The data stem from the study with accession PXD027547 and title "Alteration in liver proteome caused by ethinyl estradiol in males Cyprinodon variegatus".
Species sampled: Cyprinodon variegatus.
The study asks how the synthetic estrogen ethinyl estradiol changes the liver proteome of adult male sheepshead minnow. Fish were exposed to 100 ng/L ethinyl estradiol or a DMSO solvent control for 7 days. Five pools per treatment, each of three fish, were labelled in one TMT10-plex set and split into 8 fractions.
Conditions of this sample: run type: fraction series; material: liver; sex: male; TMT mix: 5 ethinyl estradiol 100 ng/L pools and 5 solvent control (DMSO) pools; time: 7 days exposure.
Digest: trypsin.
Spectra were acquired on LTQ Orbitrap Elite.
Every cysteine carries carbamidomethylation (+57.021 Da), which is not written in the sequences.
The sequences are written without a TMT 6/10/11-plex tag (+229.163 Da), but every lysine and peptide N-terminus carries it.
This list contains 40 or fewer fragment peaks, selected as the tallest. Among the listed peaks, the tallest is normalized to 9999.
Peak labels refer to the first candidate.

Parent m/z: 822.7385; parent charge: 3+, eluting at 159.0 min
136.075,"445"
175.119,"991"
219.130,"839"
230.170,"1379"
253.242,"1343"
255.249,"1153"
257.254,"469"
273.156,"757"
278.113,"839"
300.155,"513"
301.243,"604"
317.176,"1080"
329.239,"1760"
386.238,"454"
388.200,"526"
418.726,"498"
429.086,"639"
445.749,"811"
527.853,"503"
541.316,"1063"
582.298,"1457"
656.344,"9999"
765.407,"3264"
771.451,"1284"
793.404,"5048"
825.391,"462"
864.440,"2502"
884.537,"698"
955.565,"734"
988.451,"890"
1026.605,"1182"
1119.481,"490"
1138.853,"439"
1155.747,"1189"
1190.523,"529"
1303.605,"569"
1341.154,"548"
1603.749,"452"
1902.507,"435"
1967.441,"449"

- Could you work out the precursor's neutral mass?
  (m/z − 1.00728) × 3 = 2465.194 Da.

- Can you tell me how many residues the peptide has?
  The peptide is 19 residues long.

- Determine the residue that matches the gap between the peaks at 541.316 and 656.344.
  Difference 115.028, in line with aspartate (D) (residue mass 115.027).

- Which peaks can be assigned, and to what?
  * 175.119 = y1 +R
* 825.391 = y6
* 988.451 = y7 +Y
* 1119.481 = y8 +M
* 1190.523 = y9 +A
* 1303.605 = y10 +L
* 329.239 = b1 +V
* 541.316 = b3 +PD
* 656.344 = b4 +D
* 793.404 = b5 +H
* 864.440 = b6 +A
* 582.298 = b9++ +IAD
* 388.200 = b5-H2O++
* 301.243 = a1
* 765.407 = a5
* 278.113 = internal YN
* 300.155 = internal IAD
* 136.075 = immonium Y
* 230.170 = cleaved tag

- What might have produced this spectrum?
  - VPDDHAIADLAMYNYIEMR (99%)

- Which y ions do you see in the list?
  y1, y6, y7, y8, y9 and y10.

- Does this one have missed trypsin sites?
  None.